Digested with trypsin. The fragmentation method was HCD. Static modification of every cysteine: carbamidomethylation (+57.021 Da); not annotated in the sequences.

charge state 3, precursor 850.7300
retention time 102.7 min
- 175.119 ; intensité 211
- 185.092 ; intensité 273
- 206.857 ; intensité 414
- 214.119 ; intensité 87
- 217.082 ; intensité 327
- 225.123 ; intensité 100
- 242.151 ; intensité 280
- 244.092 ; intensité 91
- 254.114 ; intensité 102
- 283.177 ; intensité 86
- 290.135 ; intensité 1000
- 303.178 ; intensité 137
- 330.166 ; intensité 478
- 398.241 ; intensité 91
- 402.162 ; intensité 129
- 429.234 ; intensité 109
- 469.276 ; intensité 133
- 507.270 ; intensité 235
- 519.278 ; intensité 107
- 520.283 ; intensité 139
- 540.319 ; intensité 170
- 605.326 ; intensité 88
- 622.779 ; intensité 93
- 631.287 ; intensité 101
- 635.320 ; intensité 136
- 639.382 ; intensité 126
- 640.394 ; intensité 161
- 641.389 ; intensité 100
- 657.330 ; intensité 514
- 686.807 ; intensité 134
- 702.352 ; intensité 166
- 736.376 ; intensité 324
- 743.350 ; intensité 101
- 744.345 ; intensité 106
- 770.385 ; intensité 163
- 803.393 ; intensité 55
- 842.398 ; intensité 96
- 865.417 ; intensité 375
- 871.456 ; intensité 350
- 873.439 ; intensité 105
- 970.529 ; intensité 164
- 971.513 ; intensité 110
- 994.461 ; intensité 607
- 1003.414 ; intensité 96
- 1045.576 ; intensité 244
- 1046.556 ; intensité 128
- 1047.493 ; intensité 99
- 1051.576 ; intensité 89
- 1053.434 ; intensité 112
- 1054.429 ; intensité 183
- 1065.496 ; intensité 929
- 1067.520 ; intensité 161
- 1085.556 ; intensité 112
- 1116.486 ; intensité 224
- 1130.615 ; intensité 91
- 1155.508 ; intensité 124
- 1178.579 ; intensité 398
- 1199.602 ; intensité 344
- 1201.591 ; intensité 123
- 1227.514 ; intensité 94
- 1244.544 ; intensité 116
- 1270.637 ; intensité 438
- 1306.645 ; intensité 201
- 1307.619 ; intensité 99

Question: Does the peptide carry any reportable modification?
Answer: The answer is yes: carbamylation on the N-terminus.

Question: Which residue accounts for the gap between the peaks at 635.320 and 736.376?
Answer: The distance between the peaks is 101.056, which fits the residue mass of threonine (T), 101.048.

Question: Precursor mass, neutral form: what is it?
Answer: It comes to 2549.168 Da, via (m/z − 1.00728) × 3.

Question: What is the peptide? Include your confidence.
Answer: [Carbamyl]-LQEDKEQMAQQLAEETQGFQR, probability 0.85; alternatively LQEDK[Carbamyl]EQMAQQLAEETQGFQR, probability 0.15
Too few site-determining ions to place the modification firmly.

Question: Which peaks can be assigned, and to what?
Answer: y1 175.119, y2 303.178, y4 507.270, b10^2+ 622.779, y5 635.320, b5 657.330, b11^2+ 686.807, y6 736.376, b12^2+ 743.350, y7 865.417, y8 994.461, y9-18 1047.493, y9 1065.496, b9 1116.486, y10 1178.579, b10-17 1227.514, b10 1244.544, y11 1306.645

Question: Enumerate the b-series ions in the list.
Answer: b5, b9, b10, b11 and b12.